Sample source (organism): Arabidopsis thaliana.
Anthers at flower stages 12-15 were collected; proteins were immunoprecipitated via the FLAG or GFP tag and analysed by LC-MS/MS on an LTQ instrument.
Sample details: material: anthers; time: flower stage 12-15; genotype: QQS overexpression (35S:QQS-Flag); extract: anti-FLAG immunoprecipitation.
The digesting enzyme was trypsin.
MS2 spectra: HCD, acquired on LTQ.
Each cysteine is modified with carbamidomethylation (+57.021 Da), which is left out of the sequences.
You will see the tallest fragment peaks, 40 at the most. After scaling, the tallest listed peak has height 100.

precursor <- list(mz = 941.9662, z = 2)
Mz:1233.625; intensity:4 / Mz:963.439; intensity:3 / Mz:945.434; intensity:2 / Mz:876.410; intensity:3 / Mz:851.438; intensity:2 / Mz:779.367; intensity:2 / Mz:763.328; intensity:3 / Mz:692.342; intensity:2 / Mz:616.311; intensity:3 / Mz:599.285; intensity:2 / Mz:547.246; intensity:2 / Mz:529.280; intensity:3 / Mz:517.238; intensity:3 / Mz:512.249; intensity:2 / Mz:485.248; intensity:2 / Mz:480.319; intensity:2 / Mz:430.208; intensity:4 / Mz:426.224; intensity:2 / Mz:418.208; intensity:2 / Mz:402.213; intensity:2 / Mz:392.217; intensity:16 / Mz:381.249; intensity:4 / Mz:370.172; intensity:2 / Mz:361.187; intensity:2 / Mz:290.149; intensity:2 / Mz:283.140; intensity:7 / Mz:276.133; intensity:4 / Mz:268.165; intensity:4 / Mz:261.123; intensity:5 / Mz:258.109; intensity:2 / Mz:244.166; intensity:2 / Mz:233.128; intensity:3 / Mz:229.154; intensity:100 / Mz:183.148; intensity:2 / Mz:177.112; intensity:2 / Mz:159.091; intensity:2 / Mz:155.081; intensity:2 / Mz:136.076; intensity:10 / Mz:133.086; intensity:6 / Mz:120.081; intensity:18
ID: AAFQETDISPANFVYPL (99%)
Mods: none; Backbone bonds with an ion: 8 of 16; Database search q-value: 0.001; From protein: Delta-aminolevulinic acid dehydratase 1, chloroplastic (HEMB1, Q9SFH9); Cleavage: one end was not made by the enzyme
Ions assigned: 120.08 is immonium F | 136.08 is immonium Y | 229.15 is y2 | 233.13 is internal-YP-28 | 258.11 is internal-QE | 261.12 is internal-YP | 276.13 is internal-FQ | 283.14 is internal-PAN | 290.15 is b3 | 361.19 is internal-NFV | 370.17 is internal-SPAN | 392.22 is y3 | 418.21 is b4 | 430.21 is internal-PANF | 529.28 is internal-PANFV | 547.25 is b5 | 692.34 is internal-PANFVY | 763.33 is b7 | 876.41 is b8 | 945.43 is b9-18 | 963.44 is b9